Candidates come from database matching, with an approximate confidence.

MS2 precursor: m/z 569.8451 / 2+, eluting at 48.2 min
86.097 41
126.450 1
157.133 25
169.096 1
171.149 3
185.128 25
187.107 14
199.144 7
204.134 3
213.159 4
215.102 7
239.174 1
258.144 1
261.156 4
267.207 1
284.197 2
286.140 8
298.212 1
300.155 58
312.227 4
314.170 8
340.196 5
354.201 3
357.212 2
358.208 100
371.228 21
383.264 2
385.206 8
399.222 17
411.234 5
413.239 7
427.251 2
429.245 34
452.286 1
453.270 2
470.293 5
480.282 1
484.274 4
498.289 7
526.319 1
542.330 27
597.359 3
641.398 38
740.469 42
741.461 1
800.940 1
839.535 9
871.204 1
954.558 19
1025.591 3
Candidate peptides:
1) LADVVVIAPGGK, 0.99
Elemental formula: C52H91N13O15
Backbone bonds with an ion: 10 of 11
From protein: Amine oxidase (SMACR_00731, A0A8S9A3S4)
Protein's organism: Sordaria macrospora
Neutral mass: 1137.676 Da
Order taken from the database: G11-K12
Peaks accounted for:
86.097 41 Imm-L/I
126.450 1 unassigned
157.133 25 a2
169.096 1 internal AP
171.149 3 internal VV-CO
185.128 25 b2
187.107 14 y2-NH3
199.144 7 internal VV
204.134 3 y2
213.159 4 internal VI
215.102 7 internal DV
239.174 1 unassigned
258.144 1 unassigned
261.156 4 y3
267.207 1 unassigned
284.197 2 internal VIA
286.140 8 internal ADV
298.212 1 internal VVV
300.155 58 b3
312.227 4 internal VVI
314.170 8 internal DVV
340.196 5 y4-H2O
354.201 3 unassigned
357.212 2 unassigned
358.208 100 y4
371.228 21 a4
383.264 2 internal VVIA
385.206 8 internal ADVV
399.222 17 b4
411.234 5 unassigned
413.239 7 internal DVVV
427.251 2 unassigned
429.245 34 y5
452.286 1 unassigned
453.270 2 unassigned
470.293 5 a5
480.282 1 b5-H2O
484.274 4 unassigned
498.289 7 b5
526.319 1 unassigned
542.330 27 y6
597.359 3 b6
641.398 38 y7
740.469 42 y8
741.461 1 unassigned
800.940 1 unassigned
839.535 9 y9
871.204 1 unassigned
954.558 19 y10
1025.591 3 y11

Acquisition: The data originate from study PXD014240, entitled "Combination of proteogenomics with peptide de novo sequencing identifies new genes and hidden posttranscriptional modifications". This sample is of Sordaria macrospora origin. The digestion used trypsin.